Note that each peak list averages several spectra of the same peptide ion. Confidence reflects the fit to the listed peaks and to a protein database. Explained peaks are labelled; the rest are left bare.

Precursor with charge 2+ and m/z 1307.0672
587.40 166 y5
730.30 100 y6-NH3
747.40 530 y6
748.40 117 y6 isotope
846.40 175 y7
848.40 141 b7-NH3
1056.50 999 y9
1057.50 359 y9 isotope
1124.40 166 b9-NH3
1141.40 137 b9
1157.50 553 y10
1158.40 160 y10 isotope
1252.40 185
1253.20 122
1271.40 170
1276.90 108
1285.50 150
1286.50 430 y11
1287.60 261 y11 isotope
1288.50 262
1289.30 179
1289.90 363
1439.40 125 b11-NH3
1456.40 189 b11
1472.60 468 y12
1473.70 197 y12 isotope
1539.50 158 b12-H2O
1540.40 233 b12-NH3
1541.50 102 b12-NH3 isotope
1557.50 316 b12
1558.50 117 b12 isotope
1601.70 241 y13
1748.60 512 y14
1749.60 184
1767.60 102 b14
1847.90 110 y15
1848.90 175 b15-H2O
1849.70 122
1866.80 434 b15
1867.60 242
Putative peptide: NNDC[Carbamidomethyl]DFVFEWETPIVC[Carbamidomethyl]PDEVK
Match probability: 99%
Formula: C115H165N27O39S2 | Matched intensity: 79% | Residues whose order the peaks leave open: N1-F6, P13-I14, P17-K21

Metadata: This sample is of Rattus norvegicus origin. Acquired with CID fragmentation. Fragment tolerance: 0.5 m/z.